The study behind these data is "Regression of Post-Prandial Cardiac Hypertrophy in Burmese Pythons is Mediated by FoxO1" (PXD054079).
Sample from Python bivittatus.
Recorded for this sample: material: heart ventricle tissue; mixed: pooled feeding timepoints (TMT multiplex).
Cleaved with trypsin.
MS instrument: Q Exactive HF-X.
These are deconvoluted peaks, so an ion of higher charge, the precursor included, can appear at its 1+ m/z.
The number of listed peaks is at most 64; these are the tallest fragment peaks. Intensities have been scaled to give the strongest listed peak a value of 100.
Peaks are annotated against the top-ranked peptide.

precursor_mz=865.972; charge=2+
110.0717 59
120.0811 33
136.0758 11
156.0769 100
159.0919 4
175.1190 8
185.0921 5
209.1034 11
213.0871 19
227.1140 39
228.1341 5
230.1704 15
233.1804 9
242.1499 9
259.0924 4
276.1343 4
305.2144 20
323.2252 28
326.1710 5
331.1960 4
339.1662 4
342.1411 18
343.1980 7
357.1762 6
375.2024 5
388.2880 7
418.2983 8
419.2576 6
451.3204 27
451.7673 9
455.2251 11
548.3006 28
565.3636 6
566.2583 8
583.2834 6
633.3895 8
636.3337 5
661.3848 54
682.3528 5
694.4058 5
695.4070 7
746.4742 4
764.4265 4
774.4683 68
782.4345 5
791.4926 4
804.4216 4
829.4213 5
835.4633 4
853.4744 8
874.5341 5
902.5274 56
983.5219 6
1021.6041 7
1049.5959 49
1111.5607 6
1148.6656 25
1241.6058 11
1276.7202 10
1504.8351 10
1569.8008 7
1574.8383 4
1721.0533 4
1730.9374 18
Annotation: immonium H = 110.07, immonium F = 120.08, y1+ = 156.08, y2-H2O+ = 209.10, y2+ = 227.11, int(VQ) = 228.13, int(IQ) = 242.15, int(QF) = 276.13, cleaved tag = 305.21, y3+ = 342.14, int(QLD) = 357.18, int(QFV) = 375.20, b1+ = 419.26, y4+ = 455.23, b2+ = 548.30, y5-NH3+ = 566.26, y5+ = 583.28, a3+ = 633.39, b3+ = 661.38, y6+ = 682.35, a4+ = 746.47, b4+ = 774.47, y7+ = 829.42, a5+ = 874.53, b5+ = 902.53, a6+ = 1021.60, b6+ = 1049.60, b7+ = 1148.67, b8+ = 1276.72, b10+ = 1504.84, precursor+ = 1730.94
Best hit: [TMTpro]-NEIIQFVQLDAH
Probability correct: 99%
Mods: a TMTpro tag on the N-terminus; Calculated mass: 1729.9324 Da; Intensity explained: 73%; Cleavages seen: 11 of 11; Species: Python bivittatus; Observed mass: 1729.929 Da; Order taken from the database: none